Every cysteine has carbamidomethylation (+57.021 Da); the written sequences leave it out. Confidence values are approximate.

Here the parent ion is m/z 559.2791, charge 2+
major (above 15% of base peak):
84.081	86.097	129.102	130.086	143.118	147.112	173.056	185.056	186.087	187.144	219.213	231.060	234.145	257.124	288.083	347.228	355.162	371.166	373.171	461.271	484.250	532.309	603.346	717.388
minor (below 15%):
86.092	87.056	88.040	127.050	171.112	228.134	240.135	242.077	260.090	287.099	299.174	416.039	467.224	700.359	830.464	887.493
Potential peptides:
1. N[Deamidated]N[Deamidated]GINAANLSK [0.99]
Formula: C45H76N14O19; Precursor error: +2.3 ppm; Explained intensity: 78%; Cleavages seen: 9 of 10; Measured neutral mass: 1116.544 Da
Ions assigned: K-NH3 immonium (84.081) | L/I immonium (86.097) | N immonium (87.056) | a1 (88.040) | y1-H2O (129.102) | y1-NH3 (130.086) | internal GI-CO (143.118) | y1 (147.112) | internal GI (171.112) | internal N[Deamidated]G (173.056) | internal NA (186.087) | internal IN (228.134) | b2 (231.060) | y2 (234.145) | internal NAA (257.124) | a3 (260.090) | b3 (288.083) | internal INA (299.174) | y3 (347.228) | internal NAAN (371.166) | y4 (461.271) | y5 (532.309) | y6 (603.346) | y7-NH3 (700.359) | y7 (717.388) | y8 (830.464) | y9 (887.493)

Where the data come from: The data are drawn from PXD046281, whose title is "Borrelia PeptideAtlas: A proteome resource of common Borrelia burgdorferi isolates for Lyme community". Species of origin: Borreliella burgdorferi. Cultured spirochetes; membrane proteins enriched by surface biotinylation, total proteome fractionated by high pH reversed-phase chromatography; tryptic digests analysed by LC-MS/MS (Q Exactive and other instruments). Sample details: strain: B31-5A4; method: Q Exactive.